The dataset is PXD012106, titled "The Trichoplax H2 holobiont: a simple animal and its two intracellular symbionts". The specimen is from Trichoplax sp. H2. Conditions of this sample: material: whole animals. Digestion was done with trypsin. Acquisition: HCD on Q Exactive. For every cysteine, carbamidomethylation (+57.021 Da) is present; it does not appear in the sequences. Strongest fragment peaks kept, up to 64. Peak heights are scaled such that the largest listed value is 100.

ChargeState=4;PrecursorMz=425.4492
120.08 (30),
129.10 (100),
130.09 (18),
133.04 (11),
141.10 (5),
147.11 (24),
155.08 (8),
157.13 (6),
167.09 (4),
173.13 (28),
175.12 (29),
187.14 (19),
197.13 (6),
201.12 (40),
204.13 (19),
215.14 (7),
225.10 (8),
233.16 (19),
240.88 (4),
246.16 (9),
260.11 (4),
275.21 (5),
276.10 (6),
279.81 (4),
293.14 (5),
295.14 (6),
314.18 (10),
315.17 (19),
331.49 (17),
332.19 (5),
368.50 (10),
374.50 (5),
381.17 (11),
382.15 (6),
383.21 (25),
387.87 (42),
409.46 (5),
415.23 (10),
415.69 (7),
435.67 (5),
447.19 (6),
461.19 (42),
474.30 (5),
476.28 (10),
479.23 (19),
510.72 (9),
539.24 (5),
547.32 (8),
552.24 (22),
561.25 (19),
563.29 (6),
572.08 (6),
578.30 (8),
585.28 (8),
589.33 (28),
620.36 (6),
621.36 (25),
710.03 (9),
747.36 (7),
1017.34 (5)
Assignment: ASHGDRHCVTVM(ox)QGK
Confidence: firm, 99%
Alternative assignments: n/a
Calculated monoisotopic mass: 1697.7726 Da; Precursor mass error: -2.9 ppm; Share of listed intensity explained: 41%; Backbone bonds with an ion: 8 of 14; Source protein: Lethal giant larvae homologue 2 domain-containing protein (TRIADDRAFT_31093, B3S8G3); Neutral mass: 1697.768 Da; Stretches of unproven order: A1-H7
Fragment annotation: 129.10 (y1-H2O), 461.19 (b8^2), 147.11 (y1), 552.24 (b10-H2O^2), 561.25 (b10^2), 315.17 (y3-NH3), 479.23 (y4), 204.13 (y2), 130.09 (y1-NH3), 133.04 (Imm-C(cam)), 381.17 (b7^2), 314.18 (y3-H2O), 415.23 (y4-CH4SO), 510.72 (b9^2), 578.30 (y5), 332.19 (y3), 374.50 (b10^3)